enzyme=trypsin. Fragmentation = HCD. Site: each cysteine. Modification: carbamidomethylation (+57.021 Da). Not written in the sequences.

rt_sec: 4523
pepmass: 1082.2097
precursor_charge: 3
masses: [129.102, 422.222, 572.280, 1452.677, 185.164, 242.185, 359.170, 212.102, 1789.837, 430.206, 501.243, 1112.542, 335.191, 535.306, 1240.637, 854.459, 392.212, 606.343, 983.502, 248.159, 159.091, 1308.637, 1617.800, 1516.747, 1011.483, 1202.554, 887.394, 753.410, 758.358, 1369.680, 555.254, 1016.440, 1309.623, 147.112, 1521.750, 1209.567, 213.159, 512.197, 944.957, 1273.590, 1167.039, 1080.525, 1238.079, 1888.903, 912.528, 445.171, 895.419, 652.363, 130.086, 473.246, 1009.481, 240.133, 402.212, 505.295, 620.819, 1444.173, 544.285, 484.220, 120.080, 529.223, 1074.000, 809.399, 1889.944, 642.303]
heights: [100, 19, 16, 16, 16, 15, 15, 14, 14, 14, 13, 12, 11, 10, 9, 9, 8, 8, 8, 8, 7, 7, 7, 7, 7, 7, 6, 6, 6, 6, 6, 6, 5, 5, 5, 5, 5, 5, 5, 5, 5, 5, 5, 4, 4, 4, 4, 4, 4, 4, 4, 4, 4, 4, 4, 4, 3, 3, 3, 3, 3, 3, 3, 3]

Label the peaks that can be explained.
129.102: y1-H2O
422.222: y4
572.280: int(PNFAAA)
1452.677: y26²⁺
185.164: a2
242.185: int(LK)
359.170: int(PNF)
212.102: int(PN)
1789.837: y16
430.206: int(PNFA)
501.243: int(PNFAA)
1112.542: y10
335.191: y3
535.306: y5
1240.637: y11
854.459: y8
606.343: y6
983.502: y9
248.159: y2
159.091: imm(W)
1617.800: y14
1516.747: y13
1011.483: y27³⁺
1202.554: y21²⁺
753.410: y7
1369.680: y12
147.112: y1
213.159: b2
944.957: y17²⁺
1273.590: y23²⁺
1167.039: y20²⁺
1238.079: y22²⁺
1888.903: y17
912.528: b9
445.171: int(WEE)
895.419: y16²⁺
130.086: y1-NH3
1009.481: y18²⁺
620.819: y11²⁺
1444.173: y26-NH3²⁺
120.080: imm(F)
1074.000: y19²⁺
809.399: y14²⁺

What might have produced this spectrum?
VLKPNFAAAWEEVGDTFEKEETFALSSTK (prob. 99%)